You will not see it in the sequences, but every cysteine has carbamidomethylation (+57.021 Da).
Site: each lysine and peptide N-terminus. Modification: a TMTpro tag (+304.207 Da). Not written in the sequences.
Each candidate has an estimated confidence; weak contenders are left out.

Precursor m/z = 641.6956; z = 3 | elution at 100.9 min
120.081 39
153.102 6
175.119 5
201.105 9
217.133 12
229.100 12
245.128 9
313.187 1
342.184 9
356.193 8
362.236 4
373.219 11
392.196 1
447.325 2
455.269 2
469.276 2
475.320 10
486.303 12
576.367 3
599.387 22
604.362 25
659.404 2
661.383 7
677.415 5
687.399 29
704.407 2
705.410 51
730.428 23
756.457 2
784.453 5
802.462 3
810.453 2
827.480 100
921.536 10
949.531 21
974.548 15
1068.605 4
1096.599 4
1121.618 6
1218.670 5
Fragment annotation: {"y1 +R": 175.119, "y3 +PT": 373.219, "y4 +L": 486.303, "y5 +I": 599.387, "y6 +M": 730.428, "y7 +P": 827.480, "y8 +F": 974.548, "y9 +F": 1121.618, "y10 +P": 1218.670, "b1 +G": 362.236, "b2 +L": 475.320, "b3 +E": 604.362, "b4 +T": 705.410, "b5 +P": 802.462, "b6 +F": 949.531, "b7 +F": 1096.599, "y3-NH3": 356.193, "y4-NH3": 469.276, "y7-NH3": 810.453, "b4-H2O": 687.399, "b5-H2O": 784.453, "a2": 447.325, "a3": 576.367, "a4": 677.415, "a6": 921.536, "a7": 1068.605, "PM-CO internal": 201.105, "PF-CO internal": 217.133, "PM internal": 229.100, "PF internal": 245.128, "PMI internal": 342.184, "PFF internal": 392.196, "PMIL internal": 455.269, "immonium F": 120.081}
Putative IDs: {"GLETPFFPMILPTR": "99%"}
Mods: only the fixed ones
Formula: C85[13C]7H144N18[15N]2O22S
Calculated monoisotopic mass: 1922.0660 Da
Error: -0.6 ppm
Bond coverage: 12 of 13
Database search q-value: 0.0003
Neutral mass: 1922.065 Da
Stretches of unproven order: P12-T13

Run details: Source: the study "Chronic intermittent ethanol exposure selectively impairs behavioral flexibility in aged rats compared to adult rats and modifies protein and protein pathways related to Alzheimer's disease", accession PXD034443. The origin of the sample is Rattus norvegicus. Proteins were proteolysed with trypsin. Instrument for these spectra: Q Exactive HF.